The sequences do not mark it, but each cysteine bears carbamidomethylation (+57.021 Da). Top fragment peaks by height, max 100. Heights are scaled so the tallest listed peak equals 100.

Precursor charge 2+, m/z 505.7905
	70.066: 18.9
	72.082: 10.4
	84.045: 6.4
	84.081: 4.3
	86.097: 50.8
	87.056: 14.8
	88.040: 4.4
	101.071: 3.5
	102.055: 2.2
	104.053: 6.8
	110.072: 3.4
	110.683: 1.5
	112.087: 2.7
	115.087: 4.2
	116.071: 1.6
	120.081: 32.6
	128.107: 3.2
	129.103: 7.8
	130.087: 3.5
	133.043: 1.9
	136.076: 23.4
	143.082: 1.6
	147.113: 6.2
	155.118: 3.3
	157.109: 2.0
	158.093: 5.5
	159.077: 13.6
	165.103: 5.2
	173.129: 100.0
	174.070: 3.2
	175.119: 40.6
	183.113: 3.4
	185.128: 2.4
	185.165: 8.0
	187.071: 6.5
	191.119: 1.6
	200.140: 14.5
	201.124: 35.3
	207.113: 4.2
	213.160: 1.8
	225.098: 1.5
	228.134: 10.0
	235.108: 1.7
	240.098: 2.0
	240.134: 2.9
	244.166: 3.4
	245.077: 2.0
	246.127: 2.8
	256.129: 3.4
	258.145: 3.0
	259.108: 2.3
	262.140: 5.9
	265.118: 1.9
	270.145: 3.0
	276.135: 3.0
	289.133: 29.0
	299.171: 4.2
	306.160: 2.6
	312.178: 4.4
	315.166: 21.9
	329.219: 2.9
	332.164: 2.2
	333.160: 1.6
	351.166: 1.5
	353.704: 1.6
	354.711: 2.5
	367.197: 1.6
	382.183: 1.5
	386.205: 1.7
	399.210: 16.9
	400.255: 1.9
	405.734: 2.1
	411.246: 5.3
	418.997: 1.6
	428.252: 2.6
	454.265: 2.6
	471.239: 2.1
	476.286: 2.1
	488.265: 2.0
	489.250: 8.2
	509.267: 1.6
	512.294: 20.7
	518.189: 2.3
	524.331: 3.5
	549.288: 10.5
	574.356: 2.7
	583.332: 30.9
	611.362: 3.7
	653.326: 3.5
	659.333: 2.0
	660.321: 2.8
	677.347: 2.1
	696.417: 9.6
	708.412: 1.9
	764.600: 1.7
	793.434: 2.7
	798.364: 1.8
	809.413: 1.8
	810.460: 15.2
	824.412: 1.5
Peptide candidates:
#1 SINLALSHR (confidence 99%)
Modified residues: none | Molecular formula: C43H75N15O13 | Bonds covered: 7 of 8 | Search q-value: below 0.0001 | Observed mass: 1009.566 Da | Order not shown by the fragments: S1-I2
Explained peaks: 86.097 -> immonium L/I | 87.056 -> immonium N | 110.072 -> immonium H | 112.087 -> immonium R-NH3 | 157.109 -> y1-H2O | 158.093 -> y1-NH3 | 173.129 -> a2 | 175.119 -> y1 | 183.113 -> b2-H2O | 185.128 -> internal LA | 200.140 -> internal IN-CO | 201.124 -> b2 | 225.098 -> internal SH | 228.134 -> internal IN | 299.171 -> internal NLA | 312.178 -> y2 | 315.166 -> b3 | 382.183 -> y3-NH3 | 399.210 -> y3 | 400.255 -> a4 | 405.734 -> y7^2 | 428.252 -> b4 | 512.294 -> y4 | 583.332 -> y5 | 696.417 -> y6 | 793.434 -> y7-NH3 | 810.460 -> y7

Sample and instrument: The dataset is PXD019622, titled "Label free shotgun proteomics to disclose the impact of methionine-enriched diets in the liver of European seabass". In terms of species, the sample is from Dicentrarchus labrax. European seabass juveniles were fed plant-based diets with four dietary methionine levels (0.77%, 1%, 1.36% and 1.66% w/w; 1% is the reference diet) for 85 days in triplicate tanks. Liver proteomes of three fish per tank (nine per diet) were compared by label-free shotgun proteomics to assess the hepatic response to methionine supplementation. The sample: material: liver; time: 85 days of feeding. Digested with trypsin. The mass spectrometer used for acquisition was Q Exactive.